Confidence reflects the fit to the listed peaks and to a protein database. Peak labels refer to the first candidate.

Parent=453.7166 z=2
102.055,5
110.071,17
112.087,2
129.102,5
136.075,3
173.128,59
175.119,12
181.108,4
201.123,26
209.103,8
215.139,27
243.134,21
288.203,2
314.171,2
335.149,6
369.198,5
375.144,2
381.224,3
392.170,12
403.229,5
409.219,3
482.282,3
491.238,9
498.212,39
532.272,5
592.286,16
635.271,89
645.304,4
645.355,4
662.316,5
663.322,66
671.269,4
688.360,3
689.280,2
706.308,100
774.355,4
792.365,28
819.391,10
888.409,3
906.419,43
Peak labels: y5 (706.308), y4 (635.271), a2 (173.128), p (906.419), y3 (498.212), b2 (201.123), immonium H (110.071), y1 (175.119), y6 (819.391), internal-AH (209.103), y2 (335.149), internal-AH-CO (181.108), a4 (381.224), b4 (409.219), immonium Y (136.075), y5-NH3 (689.280), immonium R-NH3 (112.087)
Sequence: SLAHYC(cam)R
Reliability: almost certain, 99%
Precursor error: +1.0 ppm
Share of listed intensity explained: 64%
Bond coverage: 6 of 6
Source protein: Ribulose bisphosphate carboxylase large chain (rbcL, Q3C1J4)
Position in protein: 279-285
Precursor neutral mass: 905.419 Da
Specificity: one end was not made by the enzyme
Order not shown by the fragments: none

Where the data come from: The sample is from Nicotiana benthamiana. Digestion of the proteins employed trypsin. Note that fragments of known charge are reported as if singly charged.